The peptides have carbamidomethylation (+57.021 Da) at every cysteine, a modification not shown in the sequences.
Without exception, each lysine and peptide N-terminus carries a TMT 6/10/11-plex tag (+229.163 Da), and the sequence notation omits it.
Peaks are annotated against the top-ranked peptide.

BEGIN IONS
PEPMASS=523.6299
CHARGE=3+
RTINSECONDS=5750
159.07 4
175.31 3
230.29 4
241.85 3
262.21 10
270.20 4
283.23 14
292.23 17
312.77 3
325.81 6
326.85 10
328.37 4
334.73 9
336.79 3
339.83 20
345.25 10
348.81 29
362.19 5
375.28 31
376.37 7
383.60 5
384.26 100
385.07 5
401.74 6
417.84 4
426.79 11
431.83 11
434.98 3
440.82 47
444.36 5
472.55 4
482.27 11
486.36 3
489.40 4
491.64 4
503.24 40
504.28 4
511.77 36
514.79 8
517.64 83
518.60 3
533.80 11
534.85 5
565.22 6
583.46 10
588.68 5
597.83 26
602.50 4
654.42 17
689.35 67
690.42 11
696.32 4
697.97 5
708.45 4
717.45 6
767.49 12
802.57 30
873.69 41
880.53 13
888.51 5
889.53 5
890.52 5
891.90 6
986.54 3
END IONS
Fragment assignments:
- 384.26: b(5)^2
- 517.64: parent-18^3
- 689.35: y(5)
- 440.82: b(6)^2
- 873.69: y(7)
- 503.24: y(4)
- 375.28: y(3)
- 802.57: y(6)
- 348.81: b(4)^2
- 597.83: b(8)^2
- 292.23: b(3)^2
- 654.42: b(9)^2
- 880.53: b(6)
- 767.49: b(5)
- 533.80: b(7)^2
- 690.42: y(5) isotope
- 482.27: b(2)
- 431.83: b(6)-18^2
- 345.25: b(1) or y(5)^2
- 262.21: y(2)
- 583.46: b(3)
- 376.37: y(3) isotope
- 401.74: y(6)^2
- 697.97: b(10)^2
- 504.28: y(4) isotope
- 159.07: Imm-W
- 486.36: y(4)-17
- 175.31: y(1)
- 986.54: y(8)
Possible peptides:
  DHTLALWQLSR (very strong)
Mods: only the fixed ones
Explained intensity: 74%
Cleavages seen: 9 of 10
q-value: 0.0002
Measured neutral mass: 1567.868 Da
Order taken from the database: D1-H2

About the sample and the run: Source species: Paratrimastix pyriformis. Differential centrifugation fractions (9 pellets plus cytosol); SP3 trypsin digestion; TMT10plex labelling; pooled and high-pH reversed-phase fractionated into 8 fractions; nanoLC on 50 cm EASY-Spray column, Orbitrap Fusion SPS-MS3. Peptides were generated by digestion with trypsin. Spectra from Orbitrap Fusion, fragmentation method CID. MS2 resolution: low (0.5 m/z tolerance).